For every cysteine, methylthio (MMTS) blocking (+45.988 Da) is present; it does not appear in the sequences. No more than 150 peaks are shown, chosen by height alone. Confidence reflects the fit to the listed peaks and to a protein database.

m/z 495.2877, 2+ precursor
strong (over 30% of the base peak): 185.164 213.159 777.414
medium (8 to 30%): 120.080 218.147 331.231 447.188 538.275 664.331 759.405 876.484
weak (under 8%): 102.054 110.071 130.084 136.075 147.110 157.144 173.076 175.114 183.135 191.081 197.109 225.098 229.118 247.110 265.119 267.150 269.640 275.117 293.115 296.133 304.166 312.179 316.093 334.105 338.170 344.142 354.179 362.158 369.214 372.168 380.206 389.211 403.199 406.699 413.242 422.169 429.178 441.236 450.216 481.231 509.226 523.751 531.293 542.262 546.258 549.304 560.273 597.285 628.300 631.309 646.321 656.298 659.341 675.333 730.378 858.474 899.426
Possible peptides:
1. LVLDW(diox)IAK (confidence 0.90)
Calculated mass: 988.5593 Da
Error: +1.5 ppm
Explained intensity: 72%
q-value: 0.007
Protein: DUF148 domain-containing protein (HPBE_LOCUS24191, A0A183GNC2)
Protein's organism: Heligmosomoides polygyrus
Measured neutral mass: 988.561 Da
Order not fixed by the main ion series: I6-K8
Explained peaks:
| m/z | ion |
|---|---|
| 130.084 | y1-NH3 |
| 185.164 | a2 |
| 213.159 | b2 |
| 229.118 | int. LD |
| 331.231 | y3 |
| 334.105 | int. DW(diox) |
| 380.206 | y6-H2O++ |
| 389.211 | y6++ |
| 403.199 | int. W(diox)IA |
| 447.188 | int. LDW(diox) |
| 531.293 | y4-H2O |
| 546.258 | int. VLDW(diox) |
| 549.304 | y4 |
| 560.273 | int. LDW(diox)I |
| 646.321 | y5-H2O |
| 659.341 | b5 |
| 664.331 | y5 |
| 759.405 | y6-H2O |
| 777.414 | y6 |
| 858.474 | y7-H2O |
| 876.484 | y7 |

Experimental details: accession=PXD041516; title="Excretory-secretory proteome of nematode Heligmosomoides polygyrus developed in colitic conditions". The sample is from Heligmosomoides polygyrus bakeri. Proteins were proteolysed with trypsin. Recorded on LTQ Orbitrap Elite.